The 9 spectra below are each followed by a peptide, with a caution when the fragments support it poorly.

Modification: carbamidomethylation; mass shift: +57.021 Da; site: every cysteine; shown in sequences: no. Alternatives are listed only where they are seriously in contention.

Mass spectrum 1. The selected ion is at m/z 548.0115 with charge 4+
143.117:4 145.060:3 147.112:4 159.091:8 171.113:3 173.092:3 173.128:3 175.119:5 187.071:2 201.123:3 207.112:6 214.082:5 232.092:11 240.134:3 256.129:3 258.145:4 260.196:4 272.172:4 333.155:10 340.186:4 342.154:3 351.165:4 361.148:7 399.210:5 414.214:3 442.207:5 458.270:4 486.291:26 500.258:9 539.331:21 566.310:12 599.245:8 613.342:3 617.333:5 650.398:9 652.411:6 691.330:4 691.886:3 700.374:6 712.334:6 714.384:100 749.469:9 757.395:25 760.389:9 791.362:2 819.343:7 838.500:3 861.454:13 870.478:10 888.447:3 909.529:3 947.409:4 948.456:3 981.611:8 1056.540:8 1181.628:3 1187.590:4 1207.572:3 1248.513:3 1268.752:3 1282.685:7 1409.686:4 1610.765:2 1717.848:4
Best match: CQK[+14.0157]ICDQWDALGSLTHSR, 0.70; CQKICD[+14.0157]QWDALGSLTHSR, 0.15
Too few site-determining ions to place the modification firmly.
What each peak is for the first candidate: 159.091: imm. W | 175.119: y(1) | 399.210: y(3) | 500.258: y(4) | 613.342: y(5) | 700.374: y(6) | 757.395: y(7) | 819.343: b(6) | 870.478: y(8) | 947.409: b(7) | 1056.540: y(10) | 1248.513: b(9)

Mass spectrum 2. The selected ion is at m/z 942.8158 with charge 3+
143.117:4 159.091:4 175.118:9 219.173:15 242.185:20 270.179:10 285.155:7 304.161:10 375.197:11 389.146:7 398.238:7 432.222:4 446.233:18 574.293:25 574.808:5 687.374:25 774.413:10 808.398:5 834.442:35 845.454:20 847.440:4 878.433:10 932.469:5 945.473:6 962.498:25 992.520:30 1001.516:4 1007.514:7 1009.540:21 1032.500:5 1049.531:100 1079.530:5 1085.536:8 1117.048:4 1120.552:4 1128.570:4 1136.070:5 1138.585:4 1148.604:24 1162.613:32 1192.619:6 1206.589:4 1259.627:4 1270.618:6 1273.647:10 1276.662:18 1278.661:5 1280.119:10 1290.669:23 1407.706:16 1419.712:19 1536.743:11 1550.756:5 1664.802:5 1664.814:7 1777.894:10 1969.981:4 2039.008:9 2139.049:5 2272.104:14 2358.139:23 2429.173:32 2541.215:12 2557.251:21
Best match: no confident match

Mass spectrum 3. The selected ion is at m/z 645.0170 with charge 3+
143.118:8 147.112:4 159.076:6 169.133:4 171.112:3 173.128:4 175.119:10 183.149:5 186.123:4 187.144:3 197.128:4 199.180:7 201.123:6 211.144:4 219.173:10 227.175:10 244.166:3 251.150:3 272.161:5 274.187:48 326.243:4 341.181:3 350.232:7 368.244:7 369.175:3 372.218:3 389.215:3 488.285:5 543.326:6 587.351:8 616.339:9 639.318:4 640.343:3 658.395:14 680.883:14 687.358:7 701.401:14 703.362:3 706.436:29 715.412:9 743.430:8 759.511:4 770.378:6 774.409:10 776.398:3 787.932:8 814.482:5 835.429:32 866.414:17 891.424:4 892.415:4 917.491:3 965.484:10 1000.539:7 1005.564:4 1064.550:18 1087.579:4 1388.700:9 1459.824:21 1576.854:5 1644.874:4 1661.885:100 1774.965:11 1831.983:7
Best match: TGISDVFAK[+14.0157]NDLAVVDVR, 0.85
Theoretical neutral mass: 1932.0316 Da | Bond coverage: 13 of 17 | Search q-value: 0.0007
What each peak is: 143.118: internal GI-28 | 159.076: b(2) | 171.112: internal GI | 173.128: internal IS-28 | 175.119: y(1) | 201.123: internal IS | 244.166: a(3) | 272.161: b(3) | 274.187: y(2) | 341.181: b(4)-18 | 389.215: y(3) | 488.285: y(4) | 587.351: y(5) | 658.395: y(6) | 680.883: y(12)(2+) | 787.932: y(14)(2+) | 1000.539: y(9) | 1459.824: y(13) | 1644.874: y(15)-17 | 1661.885: y(15) | 1774.965: y(16) | 1831.983: y(17)

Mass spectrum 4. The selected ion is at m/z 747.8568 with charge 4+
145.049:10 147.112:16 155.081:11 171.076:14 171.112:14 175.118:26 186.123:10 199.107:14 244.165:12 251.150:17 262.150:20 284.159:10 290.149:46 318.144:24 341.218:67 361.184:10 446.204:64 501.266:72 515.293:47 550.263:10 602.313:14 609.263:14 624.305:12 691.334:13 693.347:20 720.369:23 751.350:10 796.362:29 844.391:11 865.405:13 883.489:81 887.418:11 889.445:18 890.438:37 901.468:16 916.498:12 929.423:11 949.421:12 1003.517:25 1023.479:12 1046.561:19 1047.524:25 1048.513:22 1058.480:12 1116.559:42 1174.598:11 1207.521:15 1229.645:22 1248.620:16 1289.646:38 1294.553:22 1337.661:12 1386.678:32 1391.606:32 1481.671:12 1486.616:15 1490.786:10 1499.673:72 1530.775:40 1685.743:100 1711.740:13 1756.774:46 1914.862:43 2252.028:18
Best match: GPP[+15.9949]GPQGLP[+15.9949]GLAGTAGEP[+15.9949]GRDGNP[+15.9949]GSDGLP[+15.9949]GR, 0.35
What each peak is: 155.081: b(2) | 175.118: y(1) | 284.159: internal GLP[+15.9949] | 515.293: y(5) | 550.263: b(6) | 720.369: b(8) | 887.418: y(9) | 890.438: b(10) | 929.423: y(19)(2+) | 949.421: y(20)-17(2+) | 1003.517: b(11) | 1058.480: y(11) | 1481.671: y(15)-18 | 1499.673: y(15) | 1685.743: y(17) | 1756.774: y(18) | 1914.862: y(20) | 2252.028: y(24)-17

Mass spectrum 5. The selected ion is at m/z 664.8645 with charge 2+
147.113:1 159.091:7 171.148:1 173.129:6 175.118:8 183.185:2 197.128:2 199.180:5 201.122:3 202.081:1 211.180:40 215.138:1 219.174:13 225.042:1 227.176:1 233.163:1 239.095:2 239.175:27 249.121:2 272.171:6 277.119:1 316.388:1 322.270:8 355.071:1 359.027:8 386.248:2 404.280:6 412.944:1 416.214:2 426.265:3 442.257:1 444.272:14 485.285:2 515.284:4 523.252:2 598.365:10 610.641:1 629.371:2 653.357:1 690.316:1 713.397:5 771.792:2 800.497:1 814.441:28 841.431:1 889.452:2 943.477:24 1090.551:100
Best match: [+26.0157]-VLFETDLVNPR, 0.80
What each peak is: 175.118: y(1) | 211.180: a(2) | 239.175: b(2) | 249.121: internal FE-28 | 272.171: y(2) | 277.119: internal FE | 386.248: b(3) | 485.285: y(4) | 515.284: b(4) | 598.365: y(5) | 713.397: y(6) | 814.441: y(7) | 943.477: y(8) | 1090.551: y(9)

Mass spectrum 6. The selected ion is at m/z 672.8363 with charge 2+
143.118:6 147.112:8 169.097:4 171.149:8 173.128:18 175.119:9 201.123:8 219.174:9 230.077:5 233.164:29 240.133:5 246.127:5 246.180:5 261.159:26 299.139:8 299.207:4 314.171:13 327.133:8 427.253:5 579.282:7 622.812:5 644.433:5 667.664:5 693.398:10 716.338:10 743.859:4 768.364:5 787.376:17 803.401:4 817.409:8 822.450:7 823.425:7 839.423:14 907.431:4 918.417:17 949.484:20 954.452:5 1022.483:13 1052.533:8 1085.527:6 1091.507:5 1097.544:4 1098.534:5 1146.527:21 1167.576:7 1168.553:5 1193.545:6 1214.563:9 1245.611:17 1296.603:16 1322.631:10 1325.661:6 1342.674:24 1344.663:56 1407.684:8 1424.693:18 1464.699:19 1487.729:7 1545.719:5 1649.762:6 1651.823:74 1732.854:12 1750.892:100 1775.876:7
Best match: VVDLMAHMASK[+14.0157]E, 0.30; VVDLMAHMASKE[+14.0157], 0.05
Too few site-determining ions to place the modification firmly.
What each peak is for the first candidate: 171.149: a(2) | 314.171: b(3) | 427.253: b(4) | 579.282: y(5) | 716.338: y(6) | 787.376: y(7) | 918.417: y(8) | 1146.527: y(10) | 1344.663: p

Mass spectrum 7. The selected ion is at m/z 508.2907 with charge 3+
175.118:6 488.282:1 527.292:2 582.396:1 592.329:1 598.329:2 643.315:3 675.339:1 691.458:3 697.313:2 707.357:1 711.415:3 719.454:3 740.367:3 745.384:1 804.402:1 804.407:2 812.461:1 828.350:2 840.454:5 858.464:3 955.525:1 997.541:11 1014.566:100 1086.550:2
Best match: VLK[+14.0157]QVHPDTGISSK, 0.35
What each peak is: 582.396: b(5) | 592.329: y(6) | 691.458: a(6) | 707.357: y(7) | 719.454: b(6) | 804.407: y(8) | 1014.566: b(9)-18

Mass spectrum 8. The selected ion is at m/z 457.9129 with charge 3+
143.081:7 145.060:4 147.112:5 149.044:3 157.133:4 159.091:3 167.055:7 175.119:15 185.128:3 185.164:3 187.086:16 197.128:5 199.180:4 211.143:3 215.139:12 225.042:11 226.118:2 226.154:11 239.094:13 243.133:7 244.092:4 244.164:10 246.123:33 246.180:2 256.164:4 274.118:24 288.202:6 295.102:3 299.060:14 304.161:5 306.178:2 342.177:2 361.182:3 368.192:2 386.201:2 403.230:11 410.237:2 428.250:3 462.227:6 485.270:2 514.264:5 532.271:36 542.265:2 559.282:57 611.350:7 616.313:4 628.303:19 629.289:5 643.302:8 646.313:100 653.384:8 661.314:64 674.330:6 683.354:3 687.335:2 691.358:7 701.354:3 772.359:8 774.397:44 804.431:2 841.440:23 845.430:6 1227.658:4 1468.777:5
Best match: QQLLQDLEDLR picked at isotope +1, 0.60
What each peak is: 175.119: y(1) | 288.202: y(2) | 386.201: y(3)-17 | 403.230: y(3) | 514.264: y(4)-18 | 532.271: y(4) | 611.350: b(5)

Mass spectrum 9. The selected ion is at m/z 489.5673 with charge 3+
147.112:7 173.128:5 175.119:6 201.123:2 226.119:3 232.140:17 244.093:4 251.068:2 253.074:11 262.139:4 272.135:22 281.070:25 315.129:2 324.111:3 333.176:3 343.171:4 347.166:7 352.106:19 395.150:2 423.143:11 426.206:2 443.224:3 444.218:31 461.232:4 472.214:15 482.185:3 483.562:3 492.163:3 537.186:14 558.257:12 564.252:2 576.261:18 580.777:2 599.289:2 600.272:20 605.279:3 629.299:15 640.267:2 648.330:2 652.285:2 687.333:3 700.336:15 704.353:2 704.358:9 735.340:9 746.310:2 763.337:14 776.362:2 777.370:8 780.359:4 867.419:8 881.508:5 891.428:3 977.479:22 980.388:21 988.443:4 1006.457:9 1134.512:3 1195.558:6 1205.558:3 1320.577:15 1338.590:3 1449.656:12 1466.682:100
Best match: RN[+0.9840]AEQYKDQADK, 0.90
Theoretical neutral mass: 1465.6797 Da | Bond coverage: 10 of 11
What each peak is: 147.112: y(1) | 262.139: y(2) | 272.135: b(2) | 315.129: internal DQA | 333.176: y(3) | 343.171: b(3) | 443.224: y(4)-18 | 444.218: a(4) | 461.232: y(4) | 472.214: b(4) | 483.562: p-18(3+) | 576.261: y(5) | 600.272: b(5) | 652.285: b(11)-17(2+) | 687.333: y(6)-17 | 704.358: y(6) | 735.340: a(6) | 746.310: b(6)-17 | 763.337: b(6) | 867.419: y(7) | 891.428: b(7) | 988.443: b(8)-18 | 1006.457: b(8) | 1134.512: b(9) | 1195.558: y(10) | 1205.558: b(10) | 1320.577: b(11) | 1466.682: p

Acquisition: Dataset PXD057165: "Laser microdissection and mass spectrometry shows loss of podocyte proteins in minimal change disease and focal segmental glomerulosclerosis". Derived from Homo sapiens. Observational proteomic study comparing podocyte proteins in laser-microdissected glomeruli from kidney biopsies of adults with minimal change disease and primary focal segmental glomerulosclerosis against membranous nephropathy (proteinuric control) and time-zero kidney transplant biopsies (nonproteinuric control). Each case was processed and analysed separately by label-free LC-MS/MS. The proteins underwent trypsin digestion. The data come from Q Exactive.